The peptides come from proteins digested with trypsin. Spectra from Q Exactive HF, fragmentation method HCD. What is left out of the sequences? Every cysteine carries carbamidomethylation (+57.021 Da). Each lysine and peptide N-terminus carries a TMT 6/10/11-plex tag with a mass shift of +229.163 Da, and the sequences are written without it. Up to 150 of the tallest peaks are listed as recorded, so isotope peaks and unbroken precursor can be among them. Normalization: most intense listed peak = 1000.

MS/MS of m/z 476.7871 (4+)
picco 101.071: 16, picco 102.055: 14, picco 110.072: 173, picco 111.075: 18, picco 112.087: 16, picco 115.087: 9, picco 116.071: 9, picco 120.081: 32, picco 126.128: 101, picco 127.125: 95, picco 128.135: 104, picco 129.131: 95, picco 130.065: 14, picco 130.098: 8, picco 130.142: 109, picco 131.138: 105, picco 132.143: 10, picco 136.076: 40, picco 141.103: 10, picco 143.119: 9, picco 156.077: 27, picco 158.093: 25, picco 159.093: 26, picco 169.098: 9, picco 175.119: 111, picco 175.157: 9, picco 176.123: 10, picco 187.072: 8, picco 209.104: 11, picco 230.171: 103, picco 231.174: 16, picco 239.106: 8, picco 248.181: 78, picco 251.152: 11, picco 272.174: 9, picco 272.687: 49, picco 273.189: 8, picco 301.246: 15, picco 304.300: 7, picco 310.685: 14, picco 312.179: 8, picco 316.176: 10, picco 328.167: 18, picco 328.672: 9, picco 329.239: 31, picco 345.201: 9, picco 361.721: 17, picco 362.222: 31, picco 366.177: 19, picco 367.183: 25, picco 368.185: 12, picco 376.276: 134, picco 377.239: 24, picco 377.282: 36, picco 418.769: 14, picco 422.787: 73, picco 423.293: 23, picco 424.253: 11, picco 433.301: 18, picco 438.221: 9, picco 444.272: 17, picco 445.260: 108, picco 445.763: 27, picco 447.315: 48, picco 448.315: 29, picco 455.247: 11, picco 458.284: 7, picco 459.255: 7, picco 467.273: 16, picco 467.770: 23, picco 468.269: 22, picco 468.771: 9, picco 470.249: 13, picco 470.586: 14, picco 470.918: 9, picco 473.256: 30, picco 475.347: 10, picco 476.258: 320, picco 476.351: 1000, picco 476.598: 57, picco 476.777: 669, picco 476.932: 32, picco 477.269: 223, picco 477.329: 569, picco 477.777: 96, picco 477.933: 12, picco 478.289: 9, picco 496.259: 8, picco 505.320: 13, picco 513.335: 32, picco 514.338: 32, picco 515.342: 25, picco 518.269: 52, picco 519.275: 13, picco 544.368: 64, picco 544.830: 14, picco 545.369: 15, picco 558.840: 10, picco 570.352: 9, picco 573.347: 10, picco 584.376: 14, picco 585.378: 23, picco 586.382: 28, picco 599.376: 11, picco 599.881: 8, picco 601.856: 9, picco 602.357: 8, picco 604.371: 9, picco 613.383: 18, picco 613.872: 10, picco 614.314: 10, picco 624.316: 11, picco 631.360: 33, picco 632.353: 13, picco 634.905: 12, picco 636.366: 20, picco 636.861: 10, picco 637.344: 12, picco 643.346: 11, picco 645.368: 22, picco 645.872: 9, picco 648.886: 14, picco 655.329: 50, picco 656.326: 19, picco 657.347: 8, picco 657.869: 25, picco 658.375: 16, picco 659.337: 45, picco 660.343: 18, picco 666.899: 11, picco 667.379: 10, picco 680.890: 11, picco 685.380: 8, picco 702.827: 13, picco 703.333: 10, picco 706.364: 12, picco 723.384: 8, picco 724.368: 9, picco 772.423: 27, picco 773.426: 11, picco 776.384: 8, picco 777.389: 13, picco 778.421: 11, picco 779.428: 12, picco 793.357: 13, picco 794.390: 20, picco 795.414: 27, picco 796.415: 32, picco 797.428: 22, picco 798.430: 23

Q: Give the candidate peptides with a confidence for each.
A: AVSKPM[Oxidation]GGSAPAK
P(correct): 0.98

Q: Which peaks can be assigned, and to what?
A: 376.276 = y1 | 130.142 = reporter | 131.138 = reporter | 128.135 = reporter | 230.171 = intact tag | 126.128 = reporter | 127.125 = reporter | 129.131 = reporter | 422.787 = b4 2+ | 544.368 = y3 | 272.687 = y3 2+ | 447.315 = y2 | 377.282 = y1 isotope | 473.256 = y8-H2O 2+ | 448.315 = y2 isotope | 423.293 = b4 2+ isotope | 645.368 = b9 2+ | 636.366 = b9-H2O 2+ | 231.174 = intact tag isotope | 545.369 = y3 isotope | 544.830 = b6 2+ | 680.890 = b10 2+ | 573.347 = b7 2+ | 132.143 = reporter isotope | 645.872 = b9 2+ isotope | 601.856 = b8 2+ | 602.357 = b8 2+ isotope | 273.189 = y3 2+ isotope

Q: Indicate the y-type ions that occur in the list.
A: y1, y2 and y3.

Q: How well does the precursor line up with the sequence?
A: Theory gives m/z 476.7865; the error is then +1.2 ppm.

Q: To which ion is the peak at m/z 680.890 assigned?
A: m/z 680.890 is labelled b10 2+, which refers to the first 10 residues (AVSKPMGGSA), charge 2+.